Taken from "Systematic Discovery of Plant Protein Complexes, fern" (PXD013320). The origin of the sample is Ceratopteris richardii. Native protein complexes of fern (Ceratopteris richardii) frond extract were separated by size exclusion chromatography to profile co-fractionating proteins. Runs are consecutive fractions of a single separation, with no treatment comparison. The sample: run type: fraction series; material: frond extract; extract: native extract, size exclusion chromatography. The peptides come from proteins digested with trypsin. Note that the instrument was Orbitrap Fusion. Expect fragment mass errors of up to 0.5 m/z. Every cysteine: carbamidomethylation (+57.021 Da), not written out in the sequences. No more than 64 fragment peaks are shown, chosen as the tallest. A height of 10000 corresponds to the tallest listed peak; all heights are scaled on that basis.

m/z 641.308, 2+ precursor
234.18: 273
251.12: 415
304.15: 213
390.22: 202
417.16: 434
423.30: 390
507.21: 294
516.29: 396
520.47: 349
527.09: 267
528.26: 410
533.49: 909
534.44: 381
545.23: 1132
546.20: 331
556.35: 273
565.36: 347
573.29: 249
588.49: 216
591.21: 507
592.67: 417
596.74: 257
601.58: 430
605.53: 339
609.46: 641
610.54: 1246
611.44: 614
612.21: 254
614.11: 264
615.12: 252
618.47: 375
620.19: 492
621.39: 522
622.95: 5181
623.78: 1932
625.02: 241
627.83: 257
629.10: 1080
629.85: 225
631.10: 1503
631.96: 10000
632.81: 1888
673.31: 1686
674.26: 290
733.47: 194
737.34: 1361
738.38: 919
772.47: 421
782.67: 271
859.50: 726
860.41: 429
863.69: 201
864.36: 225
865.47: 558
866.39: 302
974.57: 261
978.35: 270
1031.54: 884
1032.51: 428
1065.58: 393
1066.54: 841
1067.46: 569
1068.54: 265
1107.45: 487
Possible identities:
1. YSGDSVQQLER - 0.99
Bonds covered: 9 of 10 | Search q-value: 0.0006 | Source protein: Tubulin beta chain (KP509_30G059900, A0A8T2R308) | Residues: 36-46 | Residues whose order the peaks leave open: Y1-S2
Peak assignments:
m/z 631.96: p-H2O++
m/z 673.31: y5
m/z 737.34: b7
m/z 545.23: y4
m/z 1031.54: y9
m/z 859.50: y7
m/z 609.46: b6
m/z 865.47: b8
m/z 591.21: b6-H2O
m/z 1107.45: b10
m/z 417.16: y3
m/z 860.41: y7 M+1
m/z 1032.51: y9 M+1
m/z 772.47: y6
m/z 251.12: b2
m/z 528.26: y4-NH3
m/z 423.30: b4
m/z 546.20: y4 M+1
m/z 866.39: b8 M+1
m/z 674.26: y5 M+1
m/z 978.35: b9
m/z 974.57: y8
m/z 304.15: y2